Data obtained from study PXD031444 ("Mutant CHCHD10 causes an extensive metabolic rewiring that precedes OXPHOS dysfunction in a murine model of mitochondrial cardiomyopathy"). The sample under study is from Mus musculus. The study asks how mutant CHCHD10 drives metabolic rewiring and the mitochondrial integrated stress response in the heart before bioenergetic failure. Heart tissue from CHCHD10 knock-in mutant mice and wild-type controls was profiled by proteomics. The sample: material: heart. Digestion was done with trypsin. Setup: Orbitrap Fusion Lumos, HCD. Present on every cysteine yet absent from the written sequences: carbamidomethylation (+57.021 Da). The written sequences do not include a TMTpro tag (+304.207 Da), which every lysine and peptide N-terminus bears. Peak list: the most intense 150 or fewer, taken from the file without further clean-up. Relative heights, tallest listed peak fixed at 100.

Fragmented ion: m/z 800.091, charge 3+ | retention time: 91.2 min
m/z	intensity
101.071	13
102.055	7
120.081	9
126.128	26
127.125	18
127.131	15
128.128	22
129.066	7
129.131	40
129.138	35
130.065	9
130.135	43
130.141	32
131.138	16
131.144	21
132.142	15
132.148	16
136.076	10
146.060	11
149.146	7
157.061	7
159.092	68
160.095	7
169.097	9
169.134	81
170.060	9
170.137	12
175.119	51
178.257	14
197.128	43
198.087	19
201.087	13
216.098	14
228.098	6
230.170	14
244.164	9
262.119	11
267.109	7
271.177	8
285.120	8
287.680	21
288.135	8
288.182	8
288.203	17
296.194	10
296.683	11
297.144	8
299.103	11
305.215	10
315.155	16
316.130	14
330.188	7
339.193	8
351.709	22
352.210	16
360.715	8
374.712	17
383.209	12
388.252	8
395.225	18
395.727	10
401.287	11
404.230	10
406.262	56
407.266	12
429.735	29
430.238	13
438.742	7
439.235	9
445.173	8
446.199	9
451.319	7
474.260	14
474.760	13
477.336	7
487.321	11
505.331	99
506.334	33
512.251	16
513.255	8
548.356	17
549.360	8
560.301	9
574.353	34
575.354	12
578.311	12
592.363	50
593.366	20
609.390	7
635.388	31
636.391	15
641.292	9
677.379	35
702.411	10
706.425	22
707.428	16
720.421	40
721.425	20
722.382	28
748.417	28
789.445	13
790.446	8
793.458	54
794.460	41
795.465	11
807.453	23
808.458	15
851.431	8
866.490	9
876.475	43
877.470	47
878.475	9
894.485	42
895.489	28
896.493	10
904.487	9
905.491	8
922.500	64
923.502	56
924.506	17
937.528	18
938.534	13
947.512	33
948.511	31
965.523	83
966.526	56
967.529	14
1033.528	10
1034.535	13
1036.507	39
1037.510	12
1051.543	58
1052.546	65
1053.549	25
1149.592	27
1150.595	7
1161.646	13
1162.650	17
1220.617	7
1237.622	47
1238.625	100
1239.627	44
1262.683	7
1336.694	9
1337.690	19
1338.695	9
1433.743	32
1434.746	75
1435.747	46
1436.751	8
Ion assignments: 101.071 [imm(Q)]; 102.055 [imm(E)]; 120.081 [imm(F)]; 126.128 [reporter]; 127.125 [reporter]; 127.131 [reporter]; 128.128 [reporter]; 129.131 [reporter]; 129.138 [reporter]; 130.135 [reporter]; 130.141 [reporter]; 131.138 [reporter]; 131.144 [reporter]; 132.142 [reporter]; 132.148 [reporter]; 159.092 [imm(W)]; 160.095 [imm(W) iso1]; 169.097 [AP internal]; 169.134 [PV-CO internal]; 170.137 [PV-CO internal iso1]; 175.119 [y1]; 197.128 [PV internal]; 198.087 [SQ-H2O internal]; 216.098 [SQ internal]; 271.177 [y2-NH3]; 288.135 [WE-CO internal]; 288.203 [y2]; 305.215 [intact tag]; 316.130 [WE internal]; 383.209 [PVW internal]; 401.287 [y3]; 406.262 [b1]; 407.266 [b1 iso1]; 445.173 [WEE internal]; 477.336 [a2]; 487.321 [b2-H2O]; 505.331 [b2]; 506.334 [b2 iso1]; 512.251 [PVWE internal]; 513.255 [PVWE internal iso1]; 548.356 [y4]; 549.360 [y4 iso1]; 574.353 [b3-H2O]; 575.354 [b3-H2O iso1]; 592.363 [b3]; 593.366 [b3 iso1]; 635.388 [y5]; 636.391 [y5 iso1]; 641.292 [PVWEE internal]; 702.411 [b4-H2O]; 706.425 [y6]; 707.428 [y6 iso1]; 720.421 [b4]; 721.425 [b4 iso1]; 789.445 [b5-H2O]; 790.446 [b5-H2O iso1]; 793.458 [y7]; 794.460 [y7 iso1]; 795.465 [y7 iso2]; 807.453 [b5]; 808.458 [b5 iso1]; 866.490 [a6]; 876.475 [b6-H2O]; 894.485 [b6]; 895.489 [b6 iso1]; 896.493 [b6 iso2]; 904.487 [y8-H2O]; 905.491 [y8-H2O iso1]; 922.500 [y8]; 923.502 [y8 iso1]; 924.506 [y8 iso2]; 937.528 [a7]; 938.534 [a7 iso1]; 947.512 [b7-H2O]; 948.511 [b7-H2O iso1]; 965.523 [b7]; 966.526 [b7 iso1]; 967.529 [b7 iso2]; 1033.528 [y9-H2O]; 1034.535 [y9-H2O iso1]; 1051.543 [y9]; 1052.546 [y9 iso1]; 1053.549 [y9 iso2]; 1161.646 [b9]; 1162.650 [b9 iso1]; 1237.622 [y10]; 1336.694 [y11]; 1433.743 [y12]
Peptide call: TVSQSSAPVWEESASFLIR
How sure: 99%
Other candidates: none close
Modified residues: only the fixed ones | Elemental formula: C101[13C]7H169N25[15N]2O34 | Theoretical neutral mass: 2397.2501 Da | Intensity explained: 68% | Bond coverage: 18 of 18 | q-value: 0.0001 | Protein match: Extended synaptotagmin-1 (Esyt1, Q3U7R1) | Precursor neutral mass: 2397.251 Da | Residues the ladder does not order: none